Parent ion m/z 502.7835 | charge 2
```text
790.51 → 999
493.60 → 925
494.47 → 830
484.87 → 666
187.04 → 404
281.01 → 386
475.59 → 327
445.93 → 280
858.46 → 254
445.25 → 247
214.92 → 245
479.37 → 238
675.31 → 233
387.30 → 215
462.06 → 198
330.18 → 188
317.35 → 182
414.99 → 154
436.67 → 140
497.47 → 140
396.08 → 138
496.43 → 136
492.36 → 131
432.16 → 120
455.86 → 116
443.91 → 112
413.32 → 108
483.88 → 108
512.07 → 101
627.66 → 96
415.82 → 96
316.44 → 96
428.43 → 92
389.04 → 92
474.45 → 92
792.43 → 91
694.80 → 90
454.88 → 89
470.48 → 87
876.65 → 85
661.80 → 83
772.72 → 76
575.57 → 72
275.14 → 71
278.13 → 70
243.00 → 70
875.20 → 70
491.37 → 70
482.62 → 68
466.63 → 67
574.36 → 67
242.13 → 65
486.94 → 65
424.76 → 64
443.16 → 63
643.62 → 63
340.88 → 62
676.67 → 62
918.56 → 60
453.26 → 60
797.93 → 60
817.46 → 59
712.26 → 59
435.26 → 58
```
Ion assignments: 275.14 is y2, 475.59 is y4, 574.36 is y5, 675.31 is y6, 790.51 is y7, 396.08 is y7^2, 445.25 is y8^2, 214.92 is b2, 330.18 is b3, 858.46 is b8, 413.32 is b4-H2O, 712.26 is b7-H2O, 187.04 is a2, 493.60 is precursor-H2O^2
First choice: DVDTVTVKK
Assignment confidence: 0.99
Competing matches: none in contention
Chemical formula: C43H77N11O16
Monoisotopic mass: 1003.5550 Da
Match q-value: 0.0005
Species: Eubacterium maltosivorans
Neutral mass: 1003.552 Da
Order taken from the database: T6-V7

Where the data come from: Species of origin: Eubacterium maltosivorans. Cells harvested at late exponential phase; in-stage-tip preparation with DTT reduction, acrylamide alkylation, on-tip trypsin digestion on C18 membranes; nanoLC-MS/MS on an LTQ-Orbitrap XL. Sample details: material: cells; time: late exponential phase. The protease used was trypsin. Fragmentation technique: CID. MS2 resolution: low (0.5 m/z tolerance).